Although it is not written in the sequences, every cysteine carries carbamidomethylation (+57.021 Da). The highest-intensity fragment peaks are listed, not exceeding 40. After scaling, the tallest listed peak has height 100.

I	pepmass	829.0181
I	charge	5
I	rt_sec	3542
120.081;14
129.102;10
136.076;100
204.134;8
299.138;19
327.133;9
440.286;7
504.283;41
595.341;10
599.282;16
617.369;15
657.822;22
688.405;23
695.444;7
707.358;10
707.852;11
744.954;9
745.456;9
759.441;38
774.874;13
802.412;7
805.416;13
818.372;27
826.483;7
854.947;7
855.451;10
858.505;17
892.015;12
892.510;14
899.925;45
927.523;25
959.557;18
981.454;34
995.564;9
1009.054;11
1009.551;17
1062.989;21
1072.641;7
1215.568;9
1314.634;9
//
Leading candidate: AFMKKYLLPILGLFM[Oxidation]AYYYYSANEEFRPEMLQGK (confidence 90%)
Modified residues: oxidation on M15
Elemental formula: C197H290N42O50S3
Calculated mass: 4140.0603 Da
Share of listed intensity explained: 56%
Bonds covered: 10 of 33
Protein: 11-beta-hydroxysteroid dehydrogenase 1 (HSD11B1, P28845)
Neutral mass: 4140.054 Da
Residues whose order the peaks leave open: A1-L8, P9-G12, F14-A16, Y20-S21, A22-R27, P28-Q32, G33-K34
Ions assigned: 120.081 Imm-F | 129.102 y1-H2O | 136.076 Imm-Y | 204.134 y2 | 299.138 internal YY-CO | 327.133 internal YY | 599.282 internal PEMLQ | 688.405 b12++ | 744.954 b13++ | 745.456 b13++ isotope | 774.874 y13++ | 802.412 y7 | 899.925 y15++ | 927.523 b16++ | 981.454 y16++ | 995.564 b8 | 1009.054 b17++ | 1009.551 b17++ isotope | 1062.989 y17++

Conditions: Derived from Homo sapiens. Protein digestion was performed with trypsin. How were the ions fragmented? By HCD.